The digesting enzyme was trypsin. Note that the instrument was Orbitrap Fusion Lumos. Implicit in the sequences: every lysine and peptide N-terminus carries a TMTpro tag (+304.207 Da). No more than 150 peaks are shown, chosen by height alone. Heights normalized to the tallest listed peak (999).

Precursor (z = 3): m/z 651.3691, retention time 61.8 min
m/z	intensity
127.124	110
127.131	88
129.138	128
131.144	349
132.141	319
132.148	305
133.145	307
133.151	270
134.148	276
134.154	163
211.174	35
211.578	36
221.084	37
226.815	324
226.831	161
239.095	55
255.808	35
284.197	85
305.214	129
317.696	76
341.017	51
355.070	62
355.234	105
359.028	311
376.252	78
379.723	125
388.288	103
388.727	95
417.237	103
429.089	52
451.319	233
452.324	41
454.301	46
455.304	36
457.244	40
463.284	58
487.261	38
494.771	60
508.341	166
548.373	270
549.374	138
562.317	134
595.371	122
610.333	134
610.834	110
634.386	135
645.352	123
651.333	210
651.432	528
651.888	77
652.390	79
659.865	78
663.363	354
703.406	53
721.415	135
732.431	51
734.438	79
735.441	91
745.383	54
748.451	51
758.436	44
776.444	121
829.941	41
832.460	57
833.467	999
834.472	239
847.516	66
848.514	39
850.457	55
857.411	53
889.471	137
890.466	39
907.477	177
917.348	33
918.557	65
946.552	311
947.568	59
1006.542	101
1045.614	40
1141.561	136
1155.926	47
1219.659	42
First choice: AGETLGIVGESGS(-18.01)GK
P(correct): 55%
Next best: AGETLGIVGES(-18.01)GSGK (prob. 10%)
The doubt is over which residue is modified.
Fragment matches (best match): 451.32 = y1; 508.34 = y2; 634.39 = y4; 317.70 = y4++; 721.42 = y5; 850.46 = y6; 907.48 = y7; 1006.54 = y8; 376.25 = b1; 562.32 = b3; 663.36 = b4; 776.44 = b5; 833.47 = b6; 946.55 = b7; 1045.61 = b8; 703.41 = y5-H2O; 889.47 = y7-H2O; 494.77 = y8-H2O++; 645.35 = b4-H2O; 758.44 = b5-H2O; 748.45 = a5; 918.56 = a7; 284.20 = internal-LGI; 305.21 = intact tag; 127.12 = reporter ion; 127.13 = reporter ion; 129.14 = reporter ion; 131.14 = reporter ion; 132.14 = reporter ion; 132.15 = reporter ion; 133.15 = reporter ion; 133.15 = reporter ion; 134.15 = reporter ion; 134.15 = reporter ion; 452.32 = y1 iso1; 834.47 = b6 iso1; 890.47 = y7-H2O iso1